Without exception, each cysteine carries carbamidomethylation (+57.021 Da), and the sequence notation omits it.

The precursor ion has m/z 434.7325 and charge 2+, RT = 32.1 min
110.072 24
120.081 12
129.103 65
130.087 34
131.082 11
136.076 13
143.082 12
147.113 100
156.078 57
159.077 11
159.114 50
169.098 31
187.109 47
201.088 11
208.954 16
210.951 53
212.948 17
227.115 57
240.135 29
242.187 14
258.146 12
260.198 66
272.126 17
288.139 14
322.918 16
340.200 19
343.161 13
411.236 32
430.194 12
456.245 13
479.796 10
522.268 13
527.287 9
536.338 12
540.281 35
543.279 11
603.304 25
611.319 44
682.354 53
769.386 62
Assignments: 156.078 = y1 +H | 227.115 = y2 +A | 340.200 = y3 +L | 411.236 = y4 +A | 540.281 = y5 +E | 611.319 = y6 +A | 682.354 = y7 +A | 769.386 = y8 +S | 187.109 = b2 +VS | 258.146 = b3 +A | 522.268 = y5-18 | 169.098 = b2-18 | 240.135 = b3-18 | 159.114 = a2 | 131.082 = internal-SA-28 | 143.082 = internal-AA | 159.077 = internal-SA | 201.088 = internal-AE | 272.126 = internal-AAE | 343.161 = internal-AAEA | 110.072 = imm. H
Shortlist:
* VSAAEALAH (0.99)
Mods: none
Elemental formula: C37H61N11O13
Monoisotopic mass: 867.4450 Da
Precursor mass error: +6.2 ppm
Intensity explained: 56%

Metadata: Species: Homo sapiens. Peptide fragmentation: HCD.